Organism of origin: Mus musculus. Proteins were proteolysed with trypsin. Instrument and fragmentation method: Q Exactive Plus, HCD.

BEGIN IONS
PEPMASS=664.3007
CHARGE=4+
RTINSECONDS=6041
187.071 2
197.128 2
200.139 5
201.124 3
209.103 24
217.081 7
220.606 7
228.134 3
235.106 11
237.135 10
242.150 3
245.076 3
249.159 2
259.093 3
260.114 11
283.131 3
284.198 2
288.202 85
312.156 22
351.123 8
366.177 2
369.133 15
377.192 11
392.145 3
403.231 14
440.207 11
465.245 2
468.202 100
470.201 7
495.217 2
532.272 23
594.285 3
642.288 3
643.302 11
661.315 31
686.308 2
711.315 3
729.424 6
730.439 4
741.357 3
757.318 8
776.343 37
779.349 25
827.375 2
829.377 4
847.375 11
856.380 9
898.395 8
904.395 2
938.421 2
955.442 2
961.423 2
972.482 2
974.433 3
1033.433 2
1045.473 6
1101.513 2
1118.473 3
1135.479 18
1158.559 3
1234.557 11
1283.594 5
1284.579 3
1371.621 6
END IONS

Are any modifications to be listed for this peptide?
Affirmative: carbamidomethylation on C3.

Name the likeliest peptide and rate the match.
HAC(cam)VPVDFEEVHVSSNADEEDIR
Assignment confidence: almost certain
Could also be: none

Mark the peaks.
288.202	y2
403.231	y3
532.272	y4
661.315	y5
776.343	y6
847.375	y7
961.423	y8
1135.479	y10
1234.557	y11
1371.621	y12
686.308	y12^2+
938.421	y16^2+
1045.473	y18^2+
209.103	b2
369.133	b3
468.202	b4
283.131	b5^2+
779.349	b7
642.288	b11^2+
904.395	b16^2+
643.302	y5-H2O
829.377	y7-H2O
856.380	y15-NH3^2+
351.123	b3-H2O
440.207	a4
187.071	internal AD
197.128	internal VP
217.081	internal DE-CO
237.135	internal VH
245.076	internal DE
259.093	internal EE
312.156	internal PVD
366.177	internal EVH
392.145	internal DFE
465.245	internal EVHV
495.217	internal EEVH

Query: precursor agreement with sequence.
We calculate m/z 664.3001, so the error is +0.8 ppm.

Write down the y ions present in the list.
y2, y3, y4, y5, y6, y7, y8, y10, y11, y12, y16 and y18.

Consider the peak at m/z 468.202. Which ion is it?
The peak at m/z 468.202 is b4: the first 4 residues (HACV), charge 1+.